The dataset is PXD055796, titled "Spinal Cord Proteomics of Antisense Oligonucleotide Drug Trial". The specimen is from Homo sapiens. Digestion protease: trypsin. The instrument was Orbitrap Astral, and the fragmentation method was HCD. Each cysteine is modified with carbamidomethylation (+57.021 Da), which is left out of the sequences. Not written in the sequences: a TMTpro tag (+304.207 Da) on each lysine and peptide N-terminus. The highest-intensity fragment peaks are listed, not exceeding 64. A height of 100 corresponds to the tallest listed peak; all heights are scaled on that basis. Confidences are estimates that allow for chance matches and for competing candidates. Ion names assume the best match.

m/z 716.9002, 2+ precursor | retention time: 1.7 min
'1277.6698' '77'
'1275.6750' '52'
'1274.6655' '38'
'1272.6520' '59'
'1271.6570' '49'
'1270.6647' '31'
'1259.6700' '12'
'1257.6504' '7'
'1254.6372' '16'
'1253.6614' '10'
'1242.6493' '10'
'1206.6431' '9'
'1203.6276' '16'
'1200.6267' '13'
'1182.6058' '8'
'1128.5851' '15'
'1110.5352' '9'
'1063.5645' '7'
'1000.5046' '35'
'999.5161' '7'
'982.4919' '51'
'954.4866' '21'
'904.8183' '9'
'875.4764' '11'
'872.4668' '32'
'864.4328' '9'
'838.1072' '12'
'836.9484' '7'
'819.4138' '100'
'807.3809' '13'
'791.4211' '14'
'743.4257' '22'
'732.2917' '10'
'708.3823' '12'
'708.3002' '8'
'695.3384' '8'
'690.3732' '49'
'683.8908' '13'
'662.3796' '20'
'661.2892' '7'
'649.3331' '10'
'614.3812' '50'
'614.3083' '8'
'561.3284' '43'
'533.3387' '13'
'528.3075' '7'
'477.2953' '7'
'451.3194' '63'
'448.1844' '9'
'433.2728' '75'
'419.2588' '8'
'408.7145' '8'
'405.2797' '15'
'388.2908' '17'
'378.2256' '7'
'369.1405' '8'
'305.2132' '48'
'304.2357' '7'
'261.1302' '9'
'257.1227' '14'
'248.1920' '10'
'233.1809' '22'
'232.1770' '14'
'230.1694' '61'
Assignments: y1 at 451.32 | y2 at 614.38 | y3 at 743.43 | y4 at 872.47 | b1 at 433.27 | b3 at 561.33 | b4 at 690.37 | b5 at 819.41 | a1 at 405.28 | a3 at 533.34 | a4 at 662.38 | a5 at 791.42 | precursor-NH3^2+ at 708.38 | tag ion at 305.21
Interpretation: QAGEEYK
Posterior probability: 0.95
Mods: only the fixed ones | Molecular formula: C51[13C]14H103N11[15N]4O20 | Bonds covered: 5 of 6 | From protein: Titin (TTN, Q8WZ42) | Position in protein: 29246-29252 | Protein's organism: Homo sapiens | Neutral mass: 1431.786 Da | Peptide ends: one end was not made by the enzyme